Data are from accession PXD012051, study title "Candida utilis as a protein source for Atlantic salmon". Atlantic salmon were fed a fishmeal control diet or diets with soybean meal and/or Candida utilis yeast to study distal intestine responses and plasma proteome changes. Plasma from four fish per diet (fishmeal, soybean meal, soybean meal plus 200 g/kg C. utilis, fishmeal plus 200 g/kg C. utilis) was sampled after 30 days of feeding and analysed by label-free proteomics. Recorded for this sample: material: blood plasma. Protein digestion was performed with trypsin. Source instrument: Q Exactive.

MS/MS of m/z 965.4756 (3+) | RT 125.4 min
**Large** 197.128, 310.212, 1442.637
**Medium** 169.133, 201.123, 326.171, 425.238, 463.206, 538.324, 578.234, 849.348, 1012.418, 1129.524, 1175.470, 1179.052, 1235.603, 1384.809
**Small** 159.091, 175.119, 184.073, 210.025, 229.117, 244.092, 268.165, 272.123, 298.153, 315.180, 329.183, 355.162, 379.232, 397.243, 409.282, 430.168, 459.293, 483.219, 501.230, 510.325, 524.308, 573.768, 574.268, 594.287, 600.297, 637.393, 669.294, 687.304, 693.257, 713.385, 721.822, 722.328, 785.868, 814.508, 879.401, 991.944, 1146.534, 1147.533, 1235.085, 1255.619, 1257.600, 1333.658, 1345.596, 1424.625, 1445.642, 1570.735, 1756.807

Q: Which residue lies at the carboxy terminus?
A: Arginine [R].

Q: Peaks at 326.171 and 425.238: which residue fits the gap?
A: Subtraction gives 99.067, which matches the residue mass of valine (V) (99.068).

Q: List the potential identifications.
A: DLPVLVGSLQ[+0.9840]DWKPGLYYGVDDQC[+57.0215]R
Match confidence: 0.85

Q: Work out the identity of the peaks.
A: 159.091: immonium W, 169.133: int. PV-28, 175.119: y1, 197.128: int. PV, 201.123: a2, 229.117: b2, 244.092: int. DQ, 268.165: int. PGL, 272.123: int. GVD, 310.212: int. LPV, 315.180: int. WK, 326.171: b3, 397.243: a4, 409.282: int. PVLV, 425.238: b4, 463.206: y3, 510.325: a5, 538.324: b5, 578.234: y4, 637.393: b6, 693.257: y5, 721.822: y12^2+, 722.328: y12^2+ isotope, 785.868: y13^2+, 849.348: y7, 991.944: y16-18^2+, 1012.418: y8, 1129.524: y19^2+, 1175.470: y9, 1179.052: y20^2+, 1235.603: y21^2+, 1333.658: y23^2+, 1345.596: y11, 1424.625: y12-18, 1442.637: y12, 1570.735: y13, 1756.807: y14

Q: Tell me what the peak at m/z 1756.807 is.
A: mz=1756.807; ion=y14; description=the last 14 residues (WKPGLYYGVDDQCR), charge 1+